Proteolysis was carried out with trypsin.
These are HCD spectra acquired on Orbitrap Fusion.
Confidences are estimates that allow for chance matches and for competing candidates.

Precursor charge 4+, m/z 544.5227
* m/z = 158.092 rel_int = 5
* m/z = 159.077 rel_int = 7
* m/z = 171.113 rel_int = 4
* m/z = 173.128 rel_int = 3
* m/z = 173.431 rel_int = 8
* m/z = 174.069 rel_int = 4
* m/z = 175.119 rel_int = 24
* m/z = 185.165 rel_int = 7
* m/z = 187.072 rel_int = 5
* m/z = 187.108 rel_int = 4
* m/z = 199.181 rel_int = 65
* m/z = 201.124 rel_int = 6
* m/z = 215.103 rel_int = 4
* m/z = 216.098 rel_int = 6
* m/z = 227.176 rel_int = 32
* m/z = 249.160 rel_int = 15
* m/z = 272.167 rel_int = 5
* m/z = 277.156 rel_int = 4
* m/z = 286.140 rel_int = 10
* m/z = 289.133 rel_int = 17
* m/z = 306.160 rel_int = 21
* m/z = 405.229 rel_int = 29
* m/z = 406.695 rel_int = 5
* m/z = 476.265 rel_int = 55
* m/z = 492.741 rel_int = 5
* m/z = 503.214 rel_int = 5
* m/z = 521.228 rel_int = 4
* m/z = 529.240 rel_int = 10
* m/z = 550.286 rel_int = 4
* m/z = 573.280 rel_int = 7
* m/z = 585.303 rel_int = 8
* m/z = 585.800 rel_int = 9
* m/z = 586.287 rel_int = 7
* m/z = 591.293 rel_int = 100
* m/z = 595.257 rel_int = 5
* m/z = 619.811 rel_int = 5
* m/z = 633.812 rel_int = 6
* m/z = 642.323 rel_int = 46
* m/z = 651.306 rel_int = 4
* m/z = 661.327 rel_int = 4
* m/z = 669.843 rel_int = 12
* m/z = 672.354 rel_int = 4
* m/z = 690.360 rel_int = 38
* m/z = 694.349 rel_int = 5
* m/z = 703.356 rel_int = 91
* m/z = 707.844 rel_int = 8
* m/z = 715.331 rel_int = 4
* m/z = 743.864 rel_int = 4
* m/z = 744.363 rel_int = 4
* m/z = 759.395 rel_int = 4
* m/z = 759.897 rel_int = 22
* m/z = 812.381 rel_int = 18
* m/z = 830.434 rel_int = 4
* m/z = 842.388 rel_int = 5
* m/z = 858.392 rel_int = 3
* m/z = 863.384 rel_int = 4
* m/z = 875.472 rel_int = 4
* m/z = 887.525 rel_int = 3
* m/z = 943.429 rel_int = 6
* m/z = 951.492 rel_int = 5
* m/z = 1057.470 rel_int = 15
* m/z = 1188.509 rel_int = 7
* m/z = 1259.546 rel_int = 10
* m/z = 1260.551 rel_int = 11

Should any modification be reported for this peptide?
No modifications to list.

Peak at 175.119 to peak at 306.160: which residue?
The interval measures 131.041 and matches methionine (M), residue mass 131.040.

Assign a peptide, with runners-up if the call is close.
ILSQDKEHFANMAVDAVMR
Confidence: very strong, 99%
Alternative assignments: none

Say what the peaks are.
y1 at 175.119, y2 at 306.160, y3 at 405.229, y4 at 476.265, y5 at 591.293, y6 at 690.360, b2 at 227.176, b8 at 951.492, b10++ at 585.303, b11++ at 642.323, b12++ at 707.844, y1-NH3 at 158.092, y2-NH3 at 289.133, y5-H2O at 573.280, y6-H2O at 672.354, b11-NH3++ at 633.812, a2 at 199.181, int(DA-CO) at 159.077, int(AV) at 171.113, int(LS-CO) at 173.128, int(DA) at 187.072, int(VD-CO) at 187.108, int(LS) at 201.124, int(VD) at 215.103, int(SQ) at 216.098, int(AVD) at 286.140, b10++ isotope at 585.800

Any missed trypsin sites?
The peptide has 1, after K6.